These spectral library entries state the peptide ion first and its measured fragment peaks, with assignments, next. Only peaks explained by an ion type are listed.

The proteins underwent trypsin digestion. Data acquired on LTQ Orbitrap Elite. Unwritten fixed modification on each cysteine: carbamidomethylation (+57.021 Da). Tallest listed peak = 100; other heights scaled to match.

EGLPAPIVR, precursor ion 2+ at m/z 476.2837
[
141.1022 16 internal PA-CO
159.0768 4 a2
169.0609 8 b2-H2O
169.0972 15 internal PA
175.1186 6 y1
187.0714 26 b2
242.6658 14 y4 2+
326.7106 19 y6 2+
467.2971 4 y4-NH3
484.3240 49 y4
555.3611 16 y5
652.4141 100 y6
]
ID confidence: confident